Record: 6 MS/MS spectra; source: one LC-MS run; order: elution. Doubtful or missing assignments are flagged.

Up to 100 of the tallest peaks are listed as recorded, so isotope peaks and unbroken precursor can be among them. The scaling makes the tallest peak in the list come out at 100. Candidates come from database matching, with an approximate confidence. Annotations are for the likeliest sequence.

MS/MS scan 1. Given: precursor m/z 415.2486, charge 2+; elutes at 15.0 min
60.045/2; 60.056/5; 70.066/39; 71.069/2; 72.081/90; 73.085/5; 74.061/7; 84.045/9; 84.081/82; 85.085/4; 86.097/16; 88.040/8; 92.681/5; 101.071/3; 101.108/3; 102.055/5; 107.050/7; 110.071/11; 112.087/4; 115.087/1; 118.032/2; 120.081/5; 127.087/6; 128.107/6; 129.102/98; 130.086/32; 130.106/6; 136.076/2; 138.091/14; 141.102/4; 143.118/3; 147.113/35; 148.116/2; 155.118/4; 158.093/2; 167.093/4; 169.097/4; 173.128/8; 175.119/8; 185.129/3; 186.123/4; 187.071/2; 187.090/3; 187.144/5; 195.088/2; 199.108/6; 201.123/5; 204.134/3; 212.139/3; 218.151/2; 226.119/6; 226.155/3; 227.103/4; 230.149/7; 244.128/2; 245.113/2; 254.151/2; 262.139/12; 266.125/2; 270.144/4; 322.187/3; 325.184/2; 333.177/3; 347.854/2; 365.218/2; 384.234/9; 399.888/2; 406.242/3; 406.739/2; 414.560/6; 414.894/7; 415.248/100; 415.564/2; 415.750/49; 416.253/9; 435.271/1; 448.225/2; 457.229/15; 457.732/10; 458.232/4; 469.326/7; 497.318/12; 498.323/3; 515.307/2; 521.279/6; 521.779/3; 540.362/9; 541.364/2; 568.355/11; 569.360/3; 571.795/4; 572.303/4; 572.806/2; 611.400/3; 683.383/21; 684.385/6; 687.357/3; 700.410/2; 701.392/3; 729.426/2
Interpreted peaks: 415.248 = precursor^2, 129.102 = y1-H2O, 72.081 = V immonium, 84.081 = K-NH3 immonium, 415.750 = precursor^2 13C, 147.113 = y1, 130.086 = y1-NH3, 683.383 = b6, 86.097 = L/I immonium, 497.318 = b4, 262.139 = y2, 568.355 = b5, 384.234 = b3, 416.253 = precursor^2 13C2, 540.362 = a5, 88.040 = D immonium, 469.326 = a4, 684.385 = b6 13C, 130.106 = y1-H2O 13C, 73.085 = V immonium 13C, 112.087 = R-NH3 immonium, 85.085 = K-NH3 immonium 13C, 101.108 = K immonium, 498.323 = b4 13C, 406.242 = precursor-H2O^2, 333.177 = y3, 569.360 = b5 13C, 406.739 = precursor-NH3^2, 541.364 = a5 13C, 148.116 = y1 13C, 244.128 = y2-H2O, 245.113 = y2-NH3
Hits:
* [+57.0215]-RVALADK: 0.45

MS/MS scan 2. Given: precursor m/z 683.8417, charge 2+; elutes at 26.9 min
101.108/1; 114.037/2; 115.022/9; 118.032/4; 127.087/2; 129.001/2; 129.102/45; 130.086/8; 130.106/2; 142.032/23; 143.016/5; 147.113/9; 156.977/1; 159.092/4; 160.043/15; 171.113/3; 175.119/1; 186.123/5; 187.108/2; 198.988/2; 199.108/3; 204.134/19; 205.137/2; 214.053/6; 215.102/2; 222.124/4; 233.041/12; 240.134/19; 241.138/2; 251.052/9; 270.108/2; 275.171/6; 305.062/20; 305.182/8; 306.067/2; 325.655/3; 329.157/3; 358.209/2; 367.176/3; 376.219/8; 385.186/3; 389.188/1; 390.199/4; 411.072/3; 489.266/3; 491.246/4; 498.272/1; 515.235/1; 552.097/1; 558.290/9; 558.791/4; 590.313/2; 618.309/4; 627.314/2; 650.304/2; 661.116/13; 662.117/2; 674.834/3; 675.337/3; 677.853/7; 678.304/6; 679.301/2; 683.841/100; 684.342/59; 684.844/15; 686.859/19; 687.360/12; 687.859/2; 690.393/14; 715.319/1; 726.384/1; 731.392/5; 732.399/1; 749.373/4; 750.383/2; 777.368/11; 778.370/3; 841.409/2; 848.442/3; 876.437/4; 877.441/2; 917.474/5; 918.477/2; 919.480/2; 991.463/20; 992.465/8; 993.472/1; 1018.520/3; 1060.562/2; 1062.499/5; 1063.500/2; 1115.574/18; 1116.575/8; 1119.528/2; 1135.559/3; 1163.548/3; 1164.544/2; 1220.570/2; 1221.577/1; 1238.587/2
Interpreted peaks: 683.841 = precursor^2, 684.342 = precursor^2 13C, 129.102 = y1-H2O, 991.463 = b7, 204.134 = y2, 684.844 = precursor^2 13C2, 777.368 = b5, 147.113 = y1, 305.182 = y3, 992.465 = b7 13C, 130.086 = y1-NH3, 376.219 = y4, 678.304 = b4, 1062.499 = b8, 186.123 = y2-H2O, 159.092 = W immonium, 876.437 = b6, 749.373 = a5, 491.246 = y5, 674.834 = precursor-H2O^2, 778.370 = b5 13C, 329.157 = b2, 1163.548 = b9, 675.337 = precursor-H2O^2 13C, 848.442 = a6, 1135.559 = a9, 679.301 = b4 13C, 1063.500 = b8 13C, 187.108 = y2-NH3, 1220.570 = b10, 650.304 = a4, 130.106 = y1-H2O 13C, 590.313 = y6, 877.441 = b6 13C, 358.209 = y4-H2O, 1164.544 = b9 13C, 750.383 = a5 13C, 205.137 = y2 13C, 993.472 = b7 13C2, 515.235 = b3, 389.188 = b5^2, 1221.577 = b10 13C, 101.108 = K immonium
Hits:
* RD[+57.0215]WYVVDATGK: 0.40
* [+57.0215]-RDWYVVDATGK: 0.30
Positional isomers that this scan does not fully resolve.

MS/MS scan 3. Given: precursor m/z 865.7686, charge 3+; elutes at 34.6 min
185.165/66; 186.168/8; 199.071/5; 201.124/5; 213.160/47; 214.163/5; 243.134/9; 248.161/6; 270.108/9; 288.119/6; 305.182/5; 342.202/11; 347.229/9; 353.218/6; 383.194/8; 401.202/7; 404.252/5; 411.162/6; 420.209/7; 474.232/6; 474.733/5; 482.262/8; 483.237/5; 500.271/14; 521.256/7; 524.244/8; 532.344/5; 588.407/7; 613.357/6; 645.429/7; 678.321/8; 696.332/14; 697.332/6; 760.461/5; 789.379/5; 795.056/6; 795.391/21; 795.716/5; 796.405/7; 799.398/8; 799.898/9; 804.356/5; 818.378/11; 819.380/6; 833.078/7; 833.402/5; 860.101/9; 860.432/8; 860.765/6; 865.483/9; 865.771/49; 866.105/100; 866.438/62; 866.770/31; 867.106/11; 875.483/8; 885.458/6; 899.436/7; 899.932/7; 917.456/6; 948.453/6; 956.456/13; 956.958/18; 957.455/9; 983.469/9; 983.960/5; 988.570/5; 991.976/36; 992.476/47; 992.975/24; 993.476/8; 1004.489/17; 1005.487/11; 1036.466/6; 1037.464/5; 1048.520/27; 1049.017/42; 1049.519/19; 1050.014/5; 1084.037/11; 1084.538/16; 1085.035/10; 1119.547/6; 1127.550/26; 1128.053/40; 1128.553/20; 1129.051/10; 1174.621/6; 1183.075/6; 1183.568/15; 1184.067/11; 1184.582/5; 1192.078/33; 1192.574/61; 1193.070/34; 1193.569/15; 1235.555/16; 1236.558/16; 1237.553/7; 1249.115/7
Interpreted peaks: 866.105 = precursor^3 13C, 185.165 = a2, 866.438 = precursor^3 13C2, 1192.574 = y22^2 13C, 865.771 = precursor^3, 992.476 = y18^2 13C, 213.160 = b2, 1049.017 = y19^2 13C, 1128.053 = y21^2 13C, 991.976 = y18^2, 1193.070 = y22^2 13C2, 1192.078 = y22^2, 866.770 = precursor^3 13C3, 1048.520 = y19^2, 1127.550 = y21^2, 992.975 = y18^2 13C2, 1128.553 = y21^2 13C2, 1049.519 = y19^2 13C2, 956.958 = y17^2 13C, 1084.538 = y20^2 13C, 1183.568 = y22-NH3^2, 1193.569 = y22^2 13C3, 500.271 = b5, 956.456 = y17^2, 1184.067 = y22-NH3^2 13C, 1084.037 = y20^2, 342.202 = b3, 1129.051 = y21^2 13C3, 1085.035 = y20^2 13C2, 347.229 = y3, 860.101 = precursor-NH3^3, 983.469 = y18-NH3^2, 270.108 = internal ESA-H2O, 243.134 = internal LE, 957.455 = y17^2 13C2, 799.898 = y14^2 13C, 860.432 = precursor-NH3^3 13C, 186.168 = a2 13C, 875.483 = y7, 993.476 = y18^2 13C3, 799.398 = y14^2, 482.262 = b5-H2O, 899.932 = y16^2 13C, 401.202 = internal LESA, 899.436 = y16^2, 645.429 = y5, 613.357 = b6, 1174.621 = y10, 860.765 = precursor-NH3^3 13C2, 248.161 = y2, 288.119 = internal ESA, 795.056 = y22^3, 1183.075 = y22-H2O^2, 1050.014 = y19^2 13C3, 201.124 = internal VT, 760.461 = y6, 532.344 = y4, 988.570 = y8, 214.163 = b2 13C
Hits:
* VLESAIANAEHNDGADIDDLK[+57.0215]VTK: 0.40
* VLESAIANAEHNDGADIDD[+57.0215]LKVTK: 0.30
Positional isomers that this scan does not fully resolve.

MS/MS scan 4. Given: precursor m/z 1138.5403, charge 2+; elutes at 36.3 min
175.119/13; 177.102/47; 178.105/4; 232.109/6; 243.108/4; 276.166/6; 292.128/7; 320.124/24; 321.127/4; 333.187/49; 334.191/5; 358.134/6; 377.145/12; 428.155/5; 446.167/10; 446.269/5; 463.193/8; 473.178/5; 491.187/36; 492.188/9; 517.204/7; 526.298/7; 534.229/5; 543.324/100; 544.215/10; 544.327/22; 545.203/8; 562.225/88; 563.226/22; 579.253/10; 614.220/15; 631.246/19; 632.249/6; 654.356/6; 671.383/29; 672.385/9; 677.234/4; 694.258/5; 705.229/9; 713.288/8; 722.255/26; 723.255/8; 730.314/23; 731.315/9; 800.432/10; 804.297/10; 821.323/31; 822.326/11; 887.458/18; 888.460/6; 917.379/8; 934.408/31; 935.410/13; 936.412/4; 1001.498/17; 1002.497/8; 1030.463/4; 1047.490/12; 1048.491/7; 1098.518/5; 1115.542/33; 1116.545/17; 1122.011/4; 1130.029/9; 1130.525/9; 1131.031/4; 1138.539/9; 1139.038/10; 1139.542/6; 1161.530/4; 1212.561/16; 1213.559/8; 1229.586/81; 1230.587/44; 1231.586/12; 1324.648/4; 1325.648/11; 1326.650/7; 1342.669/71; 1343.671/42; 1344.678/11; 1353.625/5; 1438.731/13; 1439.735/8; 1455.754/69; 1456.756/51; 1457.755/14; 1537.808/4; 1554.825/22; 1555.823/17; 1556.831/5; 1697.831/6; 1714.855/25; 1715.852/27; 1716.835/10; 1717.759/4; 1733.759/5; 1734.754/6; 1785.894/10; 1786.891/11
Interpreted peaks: 543.324 = y5, 562.225 = b5, 1229.586 = y11, 1342.669 = y12, 1455.754 = y13, 1456.756 = y13 13C, 333.187 = y3, 1230.587 = y11 13C, 1343.671 = y12 13C, 491.187 = b4, 1115.542 = y10, 821.323 = b7, 934.408 = b8, 671.383 = y6, 1715.852 = y15 13C, 722.255 = b6, 1714.855 = y15, 320.124 = b2, 563.226 = b5 13C, 544.327 = y5 13C, 1554.825 = y14, 887.458 = y8, 1555.823 = y14 13C, 1116.545 = y10 13C, 1001.498 = y9, 1212.561 = y11-NH3, 1457.755 = y13 13C2, 1438.731 = y13-NH3, 935.410 = b8 13C, 175.119 = y1, 377.145 = b3, 1047.490 = b9, 1231.586 = y11 13C2, 1325.648 = y12-NH3, 1344.678 = y12 13C2, 822.326 = b7 13C, 1786.891 = y16 13C, 544.215 = b5-H2O, 1139.038 = precursor^2 13C, 1785.894 = y16, 804.297 = b7-NH3, 800.432 = y7, 672.385 = y6 13C, 705.229 = b6-NH3, 1138.539 = precursor^2, 1130.029 = precursor-NH3^2, 492.188 = b4 13C, 1130.525 = precursor-NH3^2 13C, 1439.735 = y13-NH3 13C, 1002.497 = y9 13C, 1213.559 = y11-NH3 13C, 917.379 = b8-NH3, 723.255 = b6 13C, 463.193 = a4, 545.203 = b5-NH3, 292.128 = a2, 1326.650 = y12-NH3 13C, 1048.491 = b9 13C, 526.298 = y5-NH3, 1734.754 = b15 13C, 1697.831 = y15-NH3, 1139.542 = precursor^2 13C2, 888.460 = y8 13C, 276.166 = y2, 654.356 = y6-NH3, 1556.831 = y14 13C2, 1098.518 = y10-NH3, 1733.759 = b15, 446.269 = y4, 694.258 = a6, 334.191 = y3 13C, 534.229 = a5, 473.178 = b4-H2O, 1161.530 = b10, 243.108 = internal GNA, 1537.808 = y14-NH3, 936.412 = b8 13C2, 1030.463 = b9-NH3, 1131.031 = precursor-NH3^2 13C2, 1324.648 = y12-H2O, 321.127 = b2 13C
Hits:
* FD[+57.0215]GNAC[+57.0215]VILNNNSEQPIGTR: 0.65

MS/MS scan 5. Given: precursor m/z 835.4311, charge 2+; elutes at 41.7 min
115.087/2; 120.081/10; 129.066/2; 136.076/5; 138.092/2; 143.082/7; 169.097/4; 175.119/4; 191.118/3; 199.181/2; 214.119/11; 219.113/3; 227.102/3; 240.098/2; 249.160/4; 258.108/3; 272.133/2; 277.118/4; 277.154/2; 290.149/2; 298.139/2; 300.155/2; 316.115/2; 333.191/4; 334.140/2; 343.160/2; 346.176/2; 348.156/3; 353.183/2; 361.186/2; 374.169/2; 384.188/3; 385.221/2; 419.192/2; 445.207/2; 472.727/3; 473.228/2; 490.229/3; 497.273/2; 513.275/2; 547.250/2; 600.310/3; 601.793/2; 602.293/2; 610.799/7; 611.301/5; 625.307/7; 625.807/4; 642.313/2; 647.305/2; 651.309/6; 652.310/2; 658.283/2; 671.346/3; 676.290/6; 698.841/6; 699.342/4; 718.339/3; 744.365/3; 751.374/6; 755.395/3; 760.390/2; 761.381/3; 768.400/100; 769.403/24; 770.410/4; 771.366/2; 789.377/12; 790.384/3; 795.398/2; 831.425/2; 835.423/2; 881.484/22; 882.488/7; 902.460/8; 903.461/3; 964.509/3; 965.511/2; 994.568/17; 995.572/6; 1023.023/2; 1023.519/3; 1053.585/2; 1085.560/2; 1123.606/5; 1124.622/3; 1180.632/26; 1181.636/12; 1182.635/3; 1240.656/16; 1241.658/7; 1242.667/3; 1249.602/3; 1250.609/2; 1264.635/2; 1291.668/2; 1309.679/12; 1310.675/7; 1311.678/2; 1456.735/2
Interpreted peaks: 768.400 = y7, 1180.632 = y11, 769.403 = y7 13C, 881.484 = y8, 994.568 = y9, 1309.679 = y12, 789.377 = b8, 1181.636 = y11 13C, 214.119 = b3, 120.081 = F immonium, 902.460 = b9, 1310.675 = y12 13C, 882.488 = y8 13C, 143.082 = b2, 995.572 = y9 13C, 751.374 = y7-NH3, 676.290 = b7, 1123.606 = y10, 277.118 = internal FE, 770.410 = y7 13C2, 169.097 = internal PA, 175.119 = y1, 333.191 = a4, 191.118 = internal AF-CO, 600.310 = y5, 219.113 = internal AF, 1182.635 = y11 13C2, 348.156 = internal AFE, 755.395 = y14-H2O^2, 790.384 = b8 13C, 671.346 = y6, 761.381 = a8, 903.461 = b9 13C, 490.229 = b5, 384.188 = internal PASQ, 361.186 = b4, 385.221 = y3, 419.192 = internal AAFE, 1456.735 = y13, 513.275 = y4, 334.140 = internal FEG, 497.273 = internal PASQI, 300.155 = internal GEL, 115.087 = a2, 1291.668 = y12-H2O, 316.115 = internal EGE, 658.283 = b7-H2O, 290.149 = internal AAF, 547.250 = b6, 1311.678 = y12 13C2, 272.133 = y2, 771.366 = b8-H2O
Hits:
* AAAFEGELIPASQID[-18.0106]R: 0.85
Formula: C74H116N20O24; Precursor mass error: +0.3 ppm; Cleavages seen: 14 of 15; Order not fixed by the main ion series: none

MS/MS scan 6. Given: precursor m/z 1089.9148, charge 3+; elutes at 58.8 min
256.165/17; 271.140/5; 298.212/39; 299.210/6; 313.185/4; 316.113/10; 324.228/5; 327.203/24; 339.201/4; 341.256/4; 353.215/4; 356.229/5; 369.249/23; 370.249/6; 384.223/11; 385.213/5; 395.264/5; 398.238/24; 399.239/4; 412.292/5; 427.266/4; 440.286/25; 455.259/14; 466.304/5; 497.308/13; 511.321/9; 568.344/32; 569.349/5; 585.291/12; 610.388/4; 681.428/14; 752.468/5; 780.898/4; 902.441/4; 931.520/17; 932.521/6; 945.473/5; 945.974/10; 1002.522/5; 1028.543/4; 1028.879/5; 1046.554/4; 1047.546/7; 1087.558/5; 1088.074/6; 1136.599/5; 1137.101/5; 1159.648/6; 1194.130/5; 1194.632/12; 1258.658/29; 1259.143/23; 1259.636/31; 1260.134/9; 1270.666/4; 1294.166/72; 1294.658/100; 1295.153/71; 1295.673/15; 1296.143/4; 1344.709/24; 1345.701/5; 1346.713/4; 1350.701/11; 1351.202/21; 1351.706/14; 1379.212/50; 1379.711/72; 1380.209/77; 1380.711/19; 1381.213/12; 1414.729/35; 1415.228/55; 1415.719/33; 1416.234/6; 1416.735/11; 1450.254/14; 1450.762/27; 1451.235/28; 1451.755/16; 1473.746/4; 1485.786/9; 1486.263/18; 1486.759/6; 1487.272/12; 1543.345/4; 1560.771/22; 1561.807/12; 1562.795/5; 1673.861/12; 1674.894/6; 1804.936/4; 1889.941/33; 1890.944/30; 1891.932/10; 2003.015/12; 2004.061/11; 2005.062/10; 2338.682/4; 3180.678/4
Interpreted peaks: 1294.658 = y23^2 13C, 1380.209 = y25^2 13C2, 1294.166 = y23^2, 1379.711 = y25^2 13C, 1295.153 = y23^2 13C2, 1415.228 = y26^2 13C, 1379.212 = y25^2, 298.212 = b3, 1414.729 = y26^2, 1889.941 = y17, 1415.719 = y26^2 13C2, 568.344 = b7, 1890.944 = y17 13C, 1258.658 = y22^2, 1450.762 = y27^2 13C, 440.286 = b5, 1344.709 = y12, 327.203 = internal LAAA, 369.249 = b4, 1560.771 = y14, 1351.202 = y24^2 13C, 1380.711 = y25^2 13C3, 931.520 = y8, 256.165 = internal LAA, 1351.706 = y24^2 13C2, 1450.254 = y27^2, 681.428 = b8, 1194.632 = y21^2 13C, 1673.861 = y15, 2003.015 = y18, 1350.701 = y24^2, 316.113 = internal AED, 1891.932 = y17 13C2, 945.974 = y17^2 13C, 1485.786 = y28^2, 511.321 = b6, 932.521 = y8 13C, 370.249 = b4 13C, 299.210 = y3-H2O, 1159.648 = y10, 752.468 = b9, 1137.101 = y20^2 13C, 1136.599 = y20^2, 412.292 = a5, 1194.130 = y21^2, 569.349 = b7 13C, 271.140 = internal AAAG, 945.473 = y17^2, 1270.666 = y11-NH3, 1028.543 = y9-H2O, 1473.746 = y13, 1046.554 = y9, 780.898 = y14^2, 313.185 = internal AAGI, 341.256 = a4
Hits:
* AILAAAGIAEDVK[+42.0106]ISELSEGQIDTLRDEVAK: 0.90
Formula: C141H239N37O51; Precursor mass error: -0.6 ppm; Cleavages seen: 18 of 30; Order not fixed by the main ion series: A1-L3, V12-K13, S15-E16, G20-Q21, T24-K31

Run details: Conditions of this sample: method: data-dependent acquisition. The protease here was trypsin. Acquired with HCD fragmentation.